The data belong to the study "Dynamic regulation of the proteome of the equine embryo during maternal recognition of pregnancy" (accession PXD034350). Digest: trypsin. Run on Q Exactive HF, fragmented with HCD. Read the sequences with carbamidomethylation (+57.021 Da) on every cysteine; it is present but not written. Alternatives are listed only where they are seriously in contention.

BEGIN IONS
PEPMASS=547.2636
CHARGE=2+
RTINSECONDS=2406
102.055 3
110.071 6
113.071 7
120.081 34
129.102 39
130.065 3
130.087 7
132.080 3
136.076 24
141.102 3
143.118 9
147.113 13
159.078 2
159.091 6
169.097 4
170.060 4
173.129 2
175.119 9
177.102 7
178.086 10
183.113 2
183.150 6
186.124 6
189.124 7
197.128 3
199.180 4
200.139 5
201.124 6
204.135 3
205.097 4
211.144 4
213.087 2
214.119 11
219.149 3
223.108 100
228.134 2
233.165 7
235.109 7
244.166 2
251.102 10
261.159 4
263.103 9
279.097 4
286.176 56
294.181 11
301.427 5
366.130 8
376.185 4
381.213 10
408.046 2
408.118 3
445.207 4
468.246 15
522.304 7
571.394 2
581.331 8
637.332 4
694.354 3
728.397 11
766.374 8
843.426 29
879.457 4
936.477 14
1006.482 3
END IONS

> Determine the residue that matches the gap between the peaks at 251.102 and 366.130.
Delta = 115.028; match: aspartate (D) (residue mass 115.027).

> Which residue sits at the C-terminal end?
K (lysine).

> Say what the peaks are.
120.081 (imm F), 129.102 (y1-18), 130.087 (y1-17), 136.076 (imm Y), 147.113 (y1), 173.129 (int LS-28), 183.113 (int LS-18), 201.124 (int LS), 223.108 (a2), 233.165 (int FL-28), 235.109 (int SF), 251.102 (b2), 261.159 (int FL), 263.103 (int DF), 279.097 (int YD), 294.181 (y2), 366.130 (b3), 376.185 (int DFL), 381.213 (y3), 468.246 (y4), 581.331 (y5), 728.397 (y6), 843.426 (y7), 1006.482 (y8)

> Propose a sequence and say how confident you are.
1) SYDFLSSFK: confident